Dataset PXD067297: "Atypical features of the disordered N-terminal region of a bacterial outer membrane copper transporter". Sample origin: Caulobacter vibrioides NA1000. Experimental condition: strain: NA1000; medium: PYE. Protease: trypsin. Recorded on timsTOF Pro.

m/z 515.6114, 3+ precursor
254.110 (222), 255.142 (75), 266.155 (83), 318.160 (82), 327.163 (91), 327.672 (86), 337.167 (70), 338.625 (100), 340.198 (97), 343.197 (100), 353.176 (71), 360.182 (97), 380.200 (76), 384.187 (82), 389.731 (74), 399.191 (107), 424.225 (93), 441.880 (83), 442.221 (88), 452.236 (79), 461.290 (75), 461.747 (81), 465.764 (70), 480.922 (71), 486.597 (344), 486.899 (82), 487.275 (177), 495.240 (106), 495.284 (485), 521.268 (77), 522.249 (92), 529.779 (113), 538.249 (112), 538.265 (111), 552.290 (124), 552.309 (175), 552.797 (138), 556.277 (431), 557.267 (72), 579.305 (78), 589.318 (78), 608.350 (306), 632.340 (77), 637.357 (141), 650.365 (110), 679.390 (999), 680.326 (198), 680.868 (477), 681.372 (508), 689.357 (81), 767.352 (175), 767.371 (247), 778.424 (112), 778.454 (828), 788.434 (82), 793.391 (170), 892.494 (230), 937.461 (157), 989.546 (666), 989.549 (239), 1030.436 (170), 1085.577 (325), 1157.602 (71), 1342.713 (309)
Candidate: SPSVANPNVAFRTGK (confidence 0.99)
Modifications: none
Chemical formula: C67H109N21O21
Calculated monoisotopic mass: 1543.8107 Da
Matched intensity: 62%
Cleavages seen: 10 of 14
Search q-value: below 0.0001
Organism: Caulobacter vibrioides
Order taken from the database: V4-A5, R12-K15
Peak annotations:
254.110 222 b3-H2O
255.142 75 unassigned
266.155 83 unassigned
318.160 82 unassigned
327.163 91 unassigned
327.672 86 unassigned
337.167 70 unassigned
338.625 100 unassigned
340.198 97 y6++
343.197 100 unassigned
353.176 71 b4-H2O
360.182 97 unassigned
380.200 76 unassigned
384.187 82 unassigned
389.731 74 y7++
399.191 107 unassigned
424.225 93 b5-H2O
441.880 83 unassigned
442.221 88 b5
452.236 79 unassigned
461.290 75 y4
461.747 81 unassigned
465.764 70 unassigned
480.922 71 unassigned
486.597 344 y14+++
486.899 82 unassigned
487.275 177 unassigned
495.240 106 unassigned
495.284 485 y9++
521.268 77 unassigned
522.249 92 unassigned
529.779 113 unassigned
538.249 112 unassigned
538.265 111 b6-H2O
552.290 124 unassigned
552.309 175 y10++
552.797 138 unassigned
556.277 431 b6
557.267 72 unassigned
579.305 78 y11-NH3++
589.318 78 unassigned
608.350 306 y5
632.340 77 unassigned
637.357 141 y12++
650.365 110 unassigned
679.390 999 y6
680.326 198 unassigned
680.868 477 y13++
681.372 508 y13++ iso1
689.357 81 unassigned
767.352 175 unassigned
767.371 247 b8
778.424 112 unassigned
778.454 828 y7
788.434 82 unassigned
793.391 170 unassigned
892.494 230 y8
937.461 157 b10
989.546 666 unassigned
989.549 239 y9
1030.436 170 unassigned
1085.577 325 y10-H2O
1157.602 71 y11-NH3
1342.713 309 y13-H2O